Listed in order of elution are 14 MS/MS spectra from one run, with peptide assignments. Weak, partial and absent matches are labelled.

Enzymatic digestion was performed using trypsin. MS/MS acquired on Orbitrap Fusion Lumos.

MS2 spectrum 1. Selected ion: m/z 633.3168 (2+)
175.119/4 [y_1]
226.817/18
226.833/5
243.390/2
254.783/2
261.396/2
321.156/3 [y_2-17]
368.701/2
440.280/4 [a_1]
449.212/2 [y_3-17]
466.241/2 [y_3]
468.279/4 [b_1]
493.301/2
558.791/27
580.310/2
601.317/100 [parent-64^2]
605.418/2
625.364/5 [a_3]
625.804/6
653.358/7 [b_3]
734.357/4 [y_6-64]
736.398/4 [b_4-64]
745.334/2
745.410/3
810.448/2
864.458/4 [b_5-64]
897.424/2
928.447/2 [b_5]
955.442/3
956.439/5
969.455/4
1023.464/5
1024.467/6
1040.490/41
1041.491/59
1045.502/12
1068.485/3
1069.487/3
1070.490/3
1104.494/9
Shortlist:
* [TMTpro]-YGQM[Oxidation]QYR - 90%
Matched intensity: 39%; Backbone bonds with an ion: 5 of 6

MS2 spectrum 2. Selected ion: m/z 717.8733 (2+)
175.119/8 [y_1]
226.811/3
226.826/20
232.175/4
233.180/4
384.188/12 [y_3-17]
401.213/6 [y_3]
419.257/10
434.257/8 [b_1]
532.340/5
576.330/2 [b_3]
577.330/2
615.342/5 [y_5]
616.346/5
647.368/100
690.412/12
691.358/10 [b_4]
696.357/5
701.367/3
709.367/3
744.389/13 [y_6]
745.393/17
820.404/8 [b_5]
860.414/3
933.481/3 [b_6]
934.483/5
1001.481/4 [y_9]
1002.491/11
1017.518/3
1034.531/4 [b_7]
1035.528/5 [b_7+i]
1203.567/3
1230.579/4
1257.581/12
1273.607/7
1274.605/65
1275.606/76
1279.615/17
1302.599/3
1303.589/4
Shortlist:
* [TMTpro]-EAADELTPER - 99%
Matched intensity: 18%; Backbone bonds with an ion: 7 of 9

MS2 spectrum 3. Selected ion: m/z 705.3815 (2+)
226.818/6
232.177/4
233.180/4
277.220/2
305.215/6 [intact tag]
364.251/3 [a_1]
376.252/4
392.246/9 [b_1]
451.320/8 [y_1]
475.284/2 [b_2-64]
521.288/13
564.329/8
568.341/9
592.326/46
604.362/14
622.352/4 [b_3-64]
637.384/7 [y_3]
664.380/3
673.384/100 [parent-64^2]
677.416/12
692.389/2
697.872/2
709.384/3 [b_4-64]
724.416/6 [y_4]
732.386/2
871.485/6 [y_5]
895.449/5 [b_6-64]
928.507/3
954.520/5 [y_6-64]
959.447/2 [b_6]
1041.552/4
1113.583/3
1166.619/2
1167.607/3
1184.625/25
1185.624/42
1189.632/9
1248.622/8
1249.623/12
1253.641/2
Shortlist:
* [TMTpro]-SM[Oxidation]FSGEK[TMTpro] - 90%
Matched intensity: 40%; Backbone bonds with an ion: 5 of 6

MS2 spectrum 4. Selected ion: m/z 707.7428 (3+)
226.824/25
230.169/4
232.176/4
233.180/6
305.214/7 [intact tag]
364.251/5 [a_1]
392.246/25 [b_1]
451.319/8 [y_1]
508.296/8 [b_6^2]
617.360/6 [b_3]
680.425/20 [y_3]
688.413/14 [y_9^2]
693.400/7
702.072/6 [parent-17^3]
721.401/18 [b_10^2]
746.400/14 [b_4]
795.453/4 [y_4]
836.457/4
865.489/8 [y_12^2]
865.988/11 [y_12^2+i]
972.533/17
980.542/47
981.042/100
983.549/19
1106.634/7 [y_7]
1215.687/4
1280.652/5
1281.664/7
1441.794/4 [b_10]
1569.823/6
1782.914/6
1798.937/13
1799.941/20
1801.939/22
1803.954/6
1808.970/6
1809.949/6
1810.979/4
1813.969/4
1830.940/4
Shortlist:
* [TMTpro]-SPQEIRPTIDTQK[TMTpro] - 99%
Matched intensity: 32%; Backbone bonds with an ion: 7 of 12

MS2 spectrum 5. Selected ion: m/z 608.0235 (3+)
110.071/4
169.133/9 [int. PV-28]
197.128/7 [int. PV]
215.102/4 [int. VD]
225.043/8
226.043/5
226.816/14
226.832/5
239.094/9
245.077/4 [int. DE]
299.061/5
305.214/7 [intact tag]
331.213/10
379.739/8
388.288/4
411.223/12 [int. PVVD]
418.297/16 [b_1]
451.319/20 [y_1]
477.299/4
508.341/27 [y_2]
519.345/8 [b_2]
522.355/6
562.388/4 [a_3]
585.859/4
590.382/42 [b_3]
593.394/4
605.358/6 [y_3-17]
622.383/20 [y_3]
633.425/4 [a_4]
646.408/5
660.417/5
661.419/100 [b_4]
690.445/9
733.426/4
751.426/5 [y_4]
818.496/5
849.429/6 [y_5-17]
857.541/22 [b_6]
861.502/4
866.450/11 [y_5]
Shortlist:
* [TMTpro]-ITAAPVVDENGK[TMTpro] - 99%
Matched intensity: 73%; Backbone bonds with an ion: 10 of 11

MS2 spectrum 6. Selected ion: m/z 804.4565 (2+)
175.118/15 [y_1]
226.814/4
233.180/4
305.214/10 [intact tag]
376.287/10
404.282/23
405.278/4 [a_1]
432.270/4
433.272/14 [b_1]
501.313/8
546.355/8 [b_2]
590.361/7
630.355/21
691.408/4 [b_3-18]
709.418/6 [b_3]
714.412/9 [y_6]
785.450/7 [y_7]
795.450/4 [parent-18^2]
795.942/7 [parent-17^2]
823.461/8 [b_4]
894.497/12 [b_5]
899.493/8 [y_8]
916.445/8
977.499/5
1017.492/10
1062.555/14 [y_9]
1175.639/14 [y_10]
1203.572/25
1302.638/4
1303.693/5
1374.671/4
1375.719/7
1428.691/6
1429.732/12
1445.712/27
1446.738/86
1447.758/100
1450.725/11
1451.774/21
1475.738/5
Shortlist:
* [TMTpro]-QLYNAPTIVER - 99%
Matched intensity: 25%; Backbone bonds with an ion: 6 of 10

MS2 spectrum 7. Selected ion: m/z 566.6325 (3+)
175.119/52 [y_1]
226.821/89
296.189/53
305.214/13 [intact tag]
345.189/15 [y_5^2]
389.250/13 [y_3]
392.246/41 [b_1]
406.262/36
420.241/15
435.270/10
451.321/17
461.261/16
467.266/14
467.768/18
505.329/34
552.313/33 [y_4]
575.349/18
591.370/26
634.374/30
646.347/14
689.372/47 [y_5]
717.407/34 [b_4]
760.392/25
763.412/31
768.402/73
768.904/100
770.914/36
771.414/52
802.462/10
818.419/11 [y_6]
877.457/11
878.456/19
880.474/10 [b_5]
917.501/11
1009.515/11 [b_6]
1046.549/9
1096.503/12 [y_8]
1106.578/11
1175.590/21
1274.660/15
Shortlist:
* [TMTpro]-SPLDYEHYLTR - 99%
Matched intensity: 26%; Backbone bonds with an ion: 8 of 10
Probable second peptide in the scan: [TMTpro]-TVEENLDLFRR (3+), giving b_2 505.329, y_4 591.370, b_3 634.374, b_4 763.412, b_5 877.457

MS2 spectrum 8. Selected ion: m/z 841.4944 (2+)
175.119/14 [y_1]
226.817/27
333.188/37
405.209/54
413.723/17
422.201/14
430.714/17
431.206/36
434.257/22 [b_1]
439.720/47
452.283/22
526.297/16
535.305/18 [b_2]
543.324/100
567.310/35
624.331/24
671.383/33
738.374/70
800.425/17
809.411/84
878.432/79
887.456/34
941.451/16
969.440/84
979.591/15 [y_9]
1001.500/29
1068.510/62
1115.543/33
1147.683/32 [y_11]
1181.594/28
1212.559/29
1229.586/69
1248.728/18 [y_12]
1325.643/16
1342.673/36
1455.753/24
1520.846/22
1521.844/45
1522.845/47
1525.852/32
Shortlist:
* [TMTpro]-ETPAPVPTLSPLR - 90%
Matched intensity: 8%; Backbone bonds with an ion: 4 of 12

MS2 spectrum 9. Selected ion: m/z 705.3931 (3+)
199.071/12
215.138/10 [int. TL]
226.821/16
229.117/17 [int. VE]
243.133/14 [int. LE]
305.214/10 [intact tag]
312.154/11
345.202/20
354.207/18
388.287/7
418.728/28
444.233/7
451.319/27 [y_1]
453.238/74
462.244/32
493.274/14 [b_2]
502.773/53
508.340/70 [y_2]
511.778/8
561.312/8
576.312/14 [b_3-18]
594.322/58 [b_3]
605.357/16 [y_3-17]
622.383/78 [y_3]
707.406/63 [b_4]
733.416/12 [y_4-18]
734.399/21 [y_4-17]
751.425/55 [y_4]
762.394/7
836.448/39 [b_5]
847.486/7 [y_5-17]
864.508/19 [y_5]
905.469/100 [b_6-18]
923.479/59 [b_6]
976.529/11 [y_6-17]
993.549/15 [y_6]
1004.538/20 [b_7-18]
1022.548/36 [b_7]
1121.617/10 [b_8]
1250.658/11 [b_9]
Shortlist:
* [TMTpro]-GMTLESVVELENGK[TMTpro] - 99%
Matched intensity: 73%; Backbone bonds with an ion: 12 of 13

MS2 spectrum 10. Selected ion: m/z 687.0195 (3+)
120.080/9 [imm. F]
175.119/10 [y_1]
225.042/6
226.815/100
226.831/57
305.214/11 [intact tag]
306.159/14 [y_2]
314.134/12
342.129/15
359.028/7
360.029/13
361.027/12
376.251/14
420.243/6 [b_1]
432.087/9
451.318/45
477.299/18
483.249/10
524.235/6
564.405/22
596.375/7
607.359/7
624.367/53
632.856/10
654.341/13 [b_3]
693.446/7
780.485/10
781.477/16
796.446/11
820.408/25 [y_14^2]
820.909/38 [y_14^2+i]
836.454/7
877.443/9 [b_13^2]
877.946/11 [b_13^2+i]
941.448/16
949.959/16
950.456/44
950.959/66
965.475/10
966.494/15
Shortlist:
* [TMTpro]-DSFLASLTEAEREMR - 90%
Matched intensity: 19%; Backbone bonds with an ion: 4 of 14

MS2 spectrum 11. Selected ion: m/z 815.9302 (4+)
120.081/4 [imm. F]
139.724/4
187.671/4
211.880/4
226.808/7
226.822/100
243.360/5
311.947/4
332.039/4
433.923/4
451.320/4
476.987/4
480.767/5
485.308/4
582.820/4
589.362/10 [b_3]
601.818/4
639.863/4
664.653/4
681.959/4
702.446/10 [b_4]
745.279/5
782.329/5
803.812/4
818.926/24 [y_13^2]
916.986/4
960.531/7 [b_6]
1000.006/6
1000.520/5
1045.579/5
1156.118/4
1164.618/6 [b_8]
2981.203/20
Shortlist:
* [TMTpro]-QGVLEEFGVTM[Oxidation]IGATADAIDK[TMTpro]AEDR - 60%

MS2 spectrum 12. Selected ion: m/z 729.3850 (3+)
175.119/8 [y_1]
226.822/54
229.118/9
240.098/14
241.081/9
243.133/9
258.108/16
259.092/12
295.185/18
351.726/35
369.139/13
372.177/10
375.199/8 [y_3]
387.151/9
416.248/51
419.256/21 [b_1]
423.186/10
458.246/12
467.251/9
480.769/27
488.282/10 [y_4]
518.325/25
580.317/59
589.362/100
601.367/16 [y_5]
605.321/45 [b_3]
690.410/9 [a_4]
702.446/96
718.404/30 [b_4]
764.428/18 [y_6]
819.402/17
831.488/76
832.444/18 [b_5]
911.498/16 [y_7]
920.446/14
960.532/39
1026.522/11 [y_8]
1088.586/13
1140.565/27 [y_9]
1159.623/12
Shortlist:
* [TMTpro]-NEGLNTLNDFYLLAER - 99%
Matched intensity: 24%; Backbone bonds with an ion: 12 of 15

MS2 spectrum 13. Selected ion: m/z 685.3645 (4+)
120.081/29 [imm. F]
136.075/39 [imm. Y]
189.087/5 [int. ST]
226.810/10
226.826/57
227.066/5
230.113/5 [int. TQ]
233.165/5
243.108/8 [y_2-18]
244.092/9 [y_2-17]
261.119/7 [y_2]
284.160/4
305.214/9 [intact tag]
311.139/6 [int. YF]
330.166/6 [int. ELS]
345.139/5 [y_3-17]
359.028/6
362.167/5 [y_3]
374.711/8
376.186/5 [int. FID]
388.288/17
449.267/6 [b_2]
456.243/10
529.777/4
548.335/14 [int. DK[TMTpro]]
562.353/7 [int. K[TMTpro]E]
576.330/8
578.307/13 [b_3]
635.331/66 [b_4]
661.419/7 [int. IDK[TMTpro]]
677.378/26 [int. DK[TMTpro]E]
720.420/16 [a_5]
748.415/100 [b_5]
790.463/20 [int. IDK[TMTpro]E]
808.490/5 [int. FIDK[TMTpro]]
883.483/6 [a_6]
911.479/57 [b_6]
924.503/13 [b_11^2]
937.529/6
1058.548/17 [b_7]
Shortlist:
* [TMTpro]-SGEGLYFIDK[TMTpro]ELSTLDTQN - 99%
Matched intensity: 78%; Backbone bonds with an ion: 9 of 18

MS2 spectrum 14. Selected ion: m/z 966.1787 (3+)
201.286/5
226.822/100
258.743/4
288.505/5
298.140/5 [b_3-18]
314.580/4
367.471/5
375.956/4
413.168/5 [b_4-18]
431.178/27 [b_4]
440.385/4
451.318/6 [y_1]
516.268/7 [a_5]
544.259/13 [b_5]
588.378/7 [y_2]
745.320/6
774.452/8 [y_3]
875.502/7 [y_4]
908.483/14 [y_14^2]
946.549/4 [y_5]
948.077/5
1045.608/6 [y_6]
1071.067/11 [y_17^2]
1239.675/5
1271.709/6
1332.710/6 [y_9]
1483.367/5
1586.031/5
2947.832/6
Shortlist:
* [Acetyl]-SSVDILVPDLPESVADATVATWHK[TMTpro] - 90%
Matched intensity: 43%; Backbone bonds with an ion: 11 of 23